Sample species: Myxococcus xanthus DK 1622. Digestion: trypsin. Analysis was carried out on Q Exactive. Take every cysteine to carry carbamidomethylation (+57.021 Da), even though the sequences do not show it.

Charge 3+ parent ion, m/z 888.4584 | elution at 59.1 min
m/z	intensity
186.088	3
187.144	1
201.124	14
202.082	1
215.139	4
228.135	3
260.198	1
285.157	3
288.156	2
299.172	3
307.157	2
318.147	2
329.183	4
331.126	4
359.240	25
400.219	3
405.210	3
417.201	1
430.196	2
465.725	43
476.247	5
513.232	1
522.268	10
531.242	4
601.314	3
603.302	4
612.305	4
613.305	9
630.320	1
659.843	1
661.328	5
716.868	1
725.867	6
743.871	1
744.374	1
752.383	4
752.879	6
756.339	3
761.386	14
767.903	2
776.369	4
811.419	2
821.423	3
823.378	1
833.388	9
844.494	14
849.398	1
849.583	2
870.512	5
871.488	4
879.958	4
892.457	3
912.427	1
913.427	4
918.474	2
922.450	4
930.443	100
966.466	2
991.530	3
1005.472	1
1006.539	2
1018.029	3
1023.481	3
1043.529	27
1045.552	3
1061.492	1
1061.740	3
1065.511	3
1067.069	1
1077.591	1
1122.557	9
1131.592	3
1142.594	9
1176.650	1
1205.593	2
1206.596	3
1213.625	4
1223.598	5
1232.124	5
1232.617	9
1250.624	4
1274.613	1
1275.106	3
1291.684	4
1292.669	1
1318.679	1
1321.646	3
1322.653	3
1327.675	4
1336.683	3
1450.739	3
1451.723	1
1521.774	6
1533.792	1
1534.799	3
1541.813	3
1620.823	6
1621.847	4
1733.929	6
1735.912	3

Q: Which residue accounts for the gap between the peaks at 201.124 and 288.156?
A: The interval measures 87.032 and matches serine (S), residue mass 87.032.

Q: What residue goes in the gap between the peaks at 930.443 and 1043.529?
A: For a gap of 113.086, the match is leucine or isoleucine (L/I), with residue mass 113.084.

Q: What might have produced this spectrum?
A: TVSNEVAQHGVTLNAVLPGYHATER, very high, 99%

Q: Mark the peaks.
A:
| m/z | ion |
|---|---|
| 930.443 | y8 |
| 465.725 | y8++ |
| 1043.529 | y9 |
| 201.124 | b2 |
| 761.386 | b15++ |
| 522.268 | y9++ |
| 1142.594 | y10 |
| 1232.617 | y23++ 13C |
| 613.305 | y5 |
| 1122.557 | b11 |
| 833.388 | y7 |
| 1620.823 | b16 |
| 1521.774 | b15 |
| 725.867 | b14++ |
| 752.879 | b15-NH3++ |
| 1733.929 | b17 |
| 1232.124 | y23++ |
| 1223.598 | b12 |
| 476.247 | y4 |
| 1213.625 | y11 |
| 603.302 | b12-H2O++ |
| 215.139 | int TL |
| 752.383 | b15-H2O++ |
| 1327.675 | y12 |
| 331.126 | int SNE |
| 531.242 | b5 |
| 913.427 | y8-NH3 |
| 612.305 | b12++ |
| 776.369 | y6 |
| 329.183 | int TLN |
| 285.157 | int NAV |
| 1541.813 | y14 |
| 186.088 | int NA |
| 400.219 | int TLNA |
| 1450.739 | b14 |
| 1023.481 | b10 |
| 1206.596 | b12-H2O 13C |
| 228.135 | int LN |
| 1336.683 | b13 |
| 1131.592 | y21++ |
| 405.210 | y3 |
| 299.172 | int VAQ |
| 966.466 | b9 |
| 430.196 | int VSNE |
| 1205.593 | b12-H2O |
| 307.157 | y5++ |
| 288.156 | b3 |
| 318.147 | int PGY |
| 202.082 | int SN |
| 1067.069 | y20++ |
| 187.144 | int TL-CO |
| 659.843 | b13-H2O++ |
| 912.427 | y8-H2O |
| 1318.679 | b13-H2O |
| 1005.472 | b10-H2O |
| 513.232 | b5-H2O |
| 417.201 | y7++ |
| 716.868 | b14-H2O++ |
Looks chimeric with: ELSGVDVAYRPCGILK (2+), giving y2 260.198, y9 1077.591, y10 1176.650, y11 1291.684, y14 1534.799